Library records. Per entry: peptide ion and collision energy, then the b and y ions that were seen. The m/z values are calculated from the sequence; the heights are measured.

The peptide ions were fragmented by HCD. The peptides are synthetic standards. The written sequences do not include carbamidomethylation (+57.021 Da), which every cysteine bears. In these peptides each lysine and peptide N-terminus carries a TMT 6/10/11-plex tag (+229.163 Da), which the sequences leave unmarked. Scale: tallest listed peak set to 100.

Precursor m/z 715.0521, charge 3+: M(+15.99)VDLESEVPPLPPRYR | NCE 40
mz:175.119 ab:47 y1
mz:338.182 ab:9 y2
mz:344.698 ab:37 y5++
mz:377.206 ab:9 b1
mz:401.240 ab:6 y6++
mz:449.767 ab:36 y7++
mz:476.274 ab:8 b2
mz:498.293 ab:100 y8++
mz:547.827 ab:9 y9++
mz:591.301 ab:36 b3
mz:655.864 ab:8 y11++
mz:688.389 ab:57 y5
mz:704.385 ab:26 b4
mz:776.928 ab:10 y13++
mz:801.473 ab:15 y6
mz:833.428 ab:26 b5
mz:834.441 ab:9 y14++
mz:883.975 ab:3 y15++
mz:898.526 ab:53 y7
mz:920.460 ab:14 b6
mz:995.578 ab:75 y8
mz:1049.502 ab:24 b7
mz:1094.647 ab:5 y9
mz:1148.571 ab:5 b8

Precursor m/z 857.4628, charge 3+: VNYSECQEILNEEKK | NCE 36
mz:329.239 ab:68 b1
mz:367.270 ab:30 y2++
mz:376.276 ab:64 y1
mz:431.792 ab:31 y3++
mz:443.282 ab:61 b2
mz:496.313 ab:18 y4++
mz:553.335 ab:36 y5++
mz:606.345 ab:55 b3
mz:609.877 ab:41 y6++
mz:666.419 ab:29 y7++
mz:693.377 ab:46 b4
mz:730.940 ab:14 y8++
mz:733.534 ab:36 y2
mz:794.969 ab:7 y9++
mz:822.419 ab:100 b5
mz:862.576 ab:34 y3
mz:874.984 ab:21 y10++
mz:939.506 ab:12 y11++
mz:982.450 ab:43 b6
mz:983.022 ab:25 y12++
mz:991.619 ab:31 y4
mz:1064.553 ab:22 y13++
mz:1098.056 ab:11 b14++
mz:1105.662 ab:79 y5
mz:1110.509 ab:33 b7
mz:1121.575 ab:36 y14++
mz:1218.746 ab:67 y6
mz:1239.551 ab:92 b8
mz:1331.830 ab:21 y7
mz:1352.635 ab:27 b9
mz:1460.872 ab:11 y8
mz:1465.719 ab:12 b10
mz:1579.762 ab:6 b11
mz:1588.931 ab:5 y9
mz:1708.805 ab:5 b12
mz:1748.962 ab:4 y10
mz:1837.848 ab:3 b13

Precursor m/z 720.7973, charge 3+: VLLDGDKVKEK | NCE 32
mz:329.239 ab:21 b1
mz:376.276 ab:14 y1
mz:431.792 ab:3 y3++
mz:442.323 ab:12 b2
mz:481.326 ab:3 y4++
mz:505.318 ab:4 y2
mz:555.407 ab:8 b3
mz:600.374 ab:4 b7++
mz:649.908 ab:5 b8++
mz:659.955 ab:75 y5++
mz:670.434 ab:50 b4
mz:745.979 ab:100 y7++
mz:803.493 ab:13 y8++
mz:842.482 ab:24 b6
mz:860.035 ab:11 y9++
mz:862.576 ab:4 y3
mz:893.058 ab:8 b10++
mz:916.577 ab:27 y10++
mz:961.645 ab:2 y4

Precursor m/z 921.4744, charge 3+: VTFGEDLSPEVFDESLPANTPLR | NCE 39
mz:175.119 ab:14 y1
mz:329.239 ab:12 b1
mz:385.256 ab:13 y3
mz:430.286 ab:12 b2
mz:486.303 ab:11 y4
mz:763.419 ab:18 b5
mz:768.436 ab:100 y7
mz:878.446 ab:71 b6
mz:881.520 ab:12 y8
mz:968.552 ab:16 y9
mz:991.530 ab:22 b7
mz:1078.562 ab:50 b8
mz:1097.595 ab:11 y10
mz:1212.622 ab:9 y11
mz:1304.657 ab:17 b10
mz:1359.690 ab:11 y12
mz:1403.726 ab:8 b11

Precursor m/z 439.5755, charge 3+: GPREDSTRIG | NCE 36
mz:189.123 ab:14 y2
mz:270.676 ab:13 b3++
mz:287.192 ab:31 b1
mz:335.198 ab:7 b4++
mz:345.224 ab:7 y3
mz:384.244 ab:2 b2
mz:392.711 ab:53 b5++
mz:436.227 ab:100 b6++
mz:446.272 ab:90 y4
mz:486.751 ab:32 b7++
mz:515.767 ab:6 y9++
mz:533.304 ab:56 y5
mz:648.331 ab:17 y6
mz:777.374 ab:11 y7

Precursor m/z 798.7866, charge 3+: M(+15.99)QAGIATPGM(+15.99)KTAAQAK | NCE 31
mz:376.276 ab:25 y1
mz:377.206 ab:25 b1
mz:447.313 ab:25 y2
mz:505.264 ab:12 b2
mz:575.371 ab:12 y3
mz:576.301 ab:25 b3
mz:588.379 ab:12 y7++
mz:646.409 ab:25 y4
mz:717.446 ab:25 y5
mz:738.934 ab:100 y10++
mz:746.407 ab:25 b5
mz:817.444 ab:25 b6
mz:818.493 ab:25 y6
mz:824.976 ab:38 y12++
mz:839.457 ab:12 b12++
mz:910.029 ab:38 y14++
mz:918.492 ab:38 b7
mz:945.548 ab:25 y15++
mz:1009.577 ab:38 y16++

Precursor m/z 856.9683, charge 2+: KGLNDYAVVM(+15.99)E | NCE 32
mz:295.096 ab:20 y2
mz:394.164 ab:7 y3
mz:493.805 ab:48 b5++
mz:575.337 ab:34 b6++
mz:587.428 ab:4 b1
mz:610.856 ab:100 b7++
mz:644.450 ab:1 b2
mz:660.390 ab:72 b8++
mz:709.924 ab:23 b9++
mz:757.534 ab:1 b3
mz:783.442 ab:3 b10++
mz:871.577 ab:2 b4
mz:986.604 ab:10 b5
mz:1149.667 ab:5 b6
mz:1220.704 ab:11 b7
mz:1319.772 ab:7 b8
mz:1418.841 ab:2 b9

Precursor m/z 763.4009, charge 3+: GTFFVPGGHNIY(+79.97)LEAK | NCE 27
mz:376.276 ab:25 y1
mz:447.313 ab:24 y2
mz:535.308 ab:6 b3
mz:565.303 ab:39 b9++
mz:576.355 ab:22 y3
mz:580.302 ab:6 y7++
mz:622.325 ab:74 b10++
mz:648.831 ab:15 y8++
mz:677.342 ab:5 y9++
mz:678.867 ab:47 b11++
mz:682.376 ab:15 b4
mz:689.440 ab:24 y4
mz:754.379 ab:100 y11++
mz:781.445 ab:61 b5
mz:800.382 ab:31 b12++
mz:856.924 ab:13 b13++
mz:921.445 ab:15 b14++
mz:932.469 ab:38 y5
mz:992.540 ab:9 b8
mz:1045.553 ab:20 y6
mz:1129.599 ab:5 b9
mz:1159.596 ab:15 y7

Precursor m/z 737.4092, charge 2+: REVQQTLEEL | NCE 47
mz:132.102 ab:41 y1
mz:386.271 ab:28 b1
mz:435.753 ab:100 b5++
mz:486.277 ab:41 b6++
mz:515.314 ab:20 b2
mz:542.819 ab:9 b7++
mz:607.341 ab:5 b8++
mz:614.382 ab:31 b3
mz:742.441 ab:42 b4
mz:870.500 ab:18 b5
mz:971.547 ab:9 b6
mz:1084.631 ab:2 b7
mz:1213.674 ab:2 b8

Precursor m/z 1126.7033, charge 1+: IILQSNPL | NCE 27
mz:229.155 ab:3 y2
mz:343.254 ab:14 b1
mz:456.338 ab:31 b2
mz:569.422 ab:33 b3
mz:671.372 ab:4 y6
mz:697.481 ab:46 b4
mz:784.513 ab:34 b5
mz:898.556 ab:100 b6
mz:995.609 ab:6 b7

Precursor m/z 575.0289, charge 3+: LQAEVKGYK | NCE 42
mz:343.254 ab:100 b1
mz:376.276 ab:76 y1
mz:471.313 ab:69 b2
mz:477.313 ab:29 y4++
mz:526.847 ab:43 y5++
mz:539.339 ab:21 y2
mz:542.350 ab:36 b3
mz:564.363 ab:21 b6++
mz:591.368 ab:26 y6++
mz:592.874 ab:10 b7++
mz:596.361 ab:95 y3
mz:626.887 ab:36 y7++
mz:671.393 ab:71 b4
mz:674.405 ab:12 b8++
mz:690.916 ab:48 y8++
mz:770.461 ab:29 b5
mz:953.618 ab:12 y4
mz:1052.687 ab:5 y5
mz:1181.729 ab:5 y6
mz:1252.767 ab:7 y7

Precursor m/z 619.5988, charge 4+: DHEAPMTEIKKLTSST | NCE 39
mz:104.052 ab:1 immonium M
mz:120.066 ab:5 y1
mz:207.098 ab:2 y2
mz:241.632 ab:43 b2++
mz:306.153 ab:100 b3++
mz:341.672 ab:57 b4++
mz:345.197 ab:38 b1
mz:390.198 ab:10 b5++
mz:455.718 ab:3 b6++
mz:482.256 ab:90 b2
mz:598.686 ab:5 y12+++
mz:611.299 ab:55 b3
mz:611.892 ab:12 y7++
mz:656.711 ab:3 b11+++
mz:668.434 ab:22 y8++
mz:682.336 ab:53 b4
mz:732.956 ab:23 y9++
mz:783.479 ab:57 y10++
mz:849.000 ab:32 y11++
mz:865.519 ab:5 y6
mz:897.526 ab:47 y12++
mz:933.045 ab:4 y13++

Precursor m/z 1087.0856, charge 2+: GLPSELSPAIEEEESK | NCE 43
mz:287.192 ab:100 b1
mz:376.276 ab:19 y1
mz:400.276 ab:62 b2
mz:463.308 ab:25 y2
mz:497.328 ab:5 b3
mz:584.361 ab:13 b4
mz:592.350 ab:12 y3
mz:713.403 ab:37 b5
mz:721.393 ab:10 y4
mz:826.487 ab:15 b6
mz:850.436 ab:7 y5
mz:913.519 ab:12 b7
mz:979.478 ab:7 y6
mz:1081.609 ab:5 b9
mz:1260.652 ab:8 y9